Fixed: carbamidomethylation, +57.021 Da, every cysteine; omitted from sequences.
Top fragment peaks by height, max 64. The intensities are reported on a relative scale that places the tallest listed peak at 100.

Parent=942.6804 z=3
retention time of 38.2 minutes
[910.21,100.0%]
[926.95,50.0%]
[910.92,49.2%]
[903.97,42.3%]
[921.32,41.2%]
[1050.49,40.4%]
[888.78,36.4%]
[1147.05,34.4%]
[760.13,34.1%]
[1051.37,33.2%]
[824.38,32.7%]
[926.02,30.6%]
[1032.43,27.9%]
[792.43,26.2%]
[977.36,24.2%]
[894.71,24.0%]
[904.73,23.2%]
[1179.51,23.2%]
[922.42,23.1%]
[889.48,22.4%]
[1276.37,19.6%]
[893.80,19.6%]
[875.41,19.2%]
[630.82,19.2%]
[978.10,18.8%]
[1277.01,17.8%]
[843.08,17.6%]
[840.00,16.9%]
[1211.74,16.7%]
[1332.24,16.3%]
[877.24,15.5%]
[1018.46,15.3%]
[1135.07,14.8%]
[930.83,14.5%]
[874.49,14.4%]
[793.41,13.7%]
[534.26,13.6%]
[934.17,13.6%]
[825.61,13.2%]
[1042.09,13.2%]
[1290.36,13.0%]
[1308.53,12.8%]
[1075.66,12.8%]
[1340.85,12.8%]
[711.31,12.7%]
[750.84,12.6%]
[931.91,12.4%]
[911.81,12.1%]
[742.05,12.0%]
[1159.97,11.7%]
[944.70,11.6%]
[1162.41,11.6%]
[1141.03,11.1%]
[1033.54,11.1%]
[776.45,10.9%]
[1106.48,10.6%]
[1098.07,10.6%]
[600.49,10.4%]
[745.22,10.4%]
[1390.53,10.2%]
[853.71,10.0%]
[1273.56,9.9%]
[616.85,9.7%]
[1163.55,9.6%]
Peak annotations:
y4	534.26
y6 +EE	792.43
y7 +E	921.32
y8 +E	1050.49
y9 +E	1179.51
y10 +E	1308.53
b6	745.22
b7 +E	874.49
b10 2+ +KEE	630.82
b12 2+ +EE	760.13
b13 2+ +E	824.38
b14 2+ +E	888.78
b18 2+	1147.05
b19 2+ +E	1211.74
b20 2+ +E	1276.37
b21 2+ +E	1340.85
y20-H3PO4 2+	1273.56
b18-H3PO4 2+	1098.07
y8-H2O or y16-H2O 2+	1032.43
parent-H3PO4 3+	910.21
y6 iso1	793.41
y7 iso1	922.42
y8 iso1	1051.37
Assignment: (-17.03)-QAHS(+79.97)EEEKEEEEEEEEEEEEEK, probability 99%
Mods: cyclisation to pyroglutamate on the N-terminus and phosphorylation on S4; Molecular formula: C109H161N26O60P; Theoretical neutral mass: 2825.0084 Da; Error: +3.9 ppm; Explained intensity: 46%; Bonds covered: 12 of 21; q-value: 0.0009; Taxon: Mus musculus; Observed mass: 2825.019 Da; Residues whose order the peaks leave open: Q1-E6, K8-E10

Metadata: Organism(s): Mus musculus. Recorded for this sample: material: heart; extract: phosphopeptide enrichment (Fe-IMAC); method: LTQ Orbitrap Velos, CID ion trap MS/MS. The protease used was trypsin. Precursor fragmentation: CID. MS2 resolution: low (0.5 m/z tolerance).